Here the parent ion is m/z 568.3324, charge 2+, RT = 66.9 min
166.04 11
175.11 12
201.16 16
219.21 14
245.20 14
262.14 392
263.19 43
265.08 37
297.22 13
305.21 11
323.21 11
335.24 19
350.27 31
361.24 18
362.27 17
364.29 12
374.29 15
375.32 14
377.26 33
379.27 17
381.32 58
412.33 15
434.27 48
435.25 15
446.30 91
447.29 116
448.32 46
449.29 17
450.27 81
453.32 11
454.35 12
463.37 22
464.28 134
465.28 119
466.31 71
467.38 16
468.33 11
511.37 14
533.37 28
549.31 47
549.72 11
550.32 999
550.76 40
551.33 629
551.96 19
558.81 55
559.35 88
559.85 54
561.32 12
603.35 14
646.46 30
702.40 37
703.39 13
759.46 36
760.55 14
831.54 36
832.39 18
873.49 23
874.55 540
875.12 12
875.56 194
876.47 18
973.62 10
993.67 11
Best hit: (itraq8)-EVIIN(deam)SR (very high)
PTMs: an iTRAQ 8-plex tag on the N-terminus and deamidation on N5
Molecular formula: C42[13C]7H86N13[15N]O16
Calculated mass: 1134.6551 Da
Mass error: -4.3 ppm
Share of listed intensity explained: 27%
Bonds covered: 5 of 6
Protein: Propionyl-CoA carboxylase alpha chain, mitochondrial (PCCA, P05165)
Protein positions: 487-493
Protein's organism: Homo sapiens
Observed mass: 1134.650 Da
Order taken from the database: S6-R7
What each peak is: 262.14 is y2, 377.26 is y3, 434.27 is b1, 435.25 is b1+i, 533.37 is b2, 559.35 is precursor-H2O²⁺, 646.46 is b3, 702.40 is y6, 703.39 is y6+i, 759.46 is b4, 760.55 is b4+i, 874.55 is b5

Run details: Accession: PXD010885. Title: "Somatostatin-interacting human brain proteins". Organism of origin: Homo sapiens. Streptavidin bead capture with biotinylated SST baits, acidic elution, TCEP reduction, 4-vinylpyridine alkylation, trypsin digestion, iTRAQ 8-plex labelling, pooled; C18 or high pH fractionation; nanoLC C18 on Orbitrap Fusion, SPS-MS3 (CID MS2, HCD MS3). The sample: material: brain frontal lobe extract; clinical group: non-dementia postmortem; extract: streptavidin affinity capture eluate with biotinylated somatostatin peptide baits; mixed baits: SST28, SST14, SST14Δ7–10 control. Cleaved with trypsin. Peptides were fragmented with CID and the spectra were recorded on Orbitrap Fusion ETD. Fragment m/z values are accurate only to about 0.5.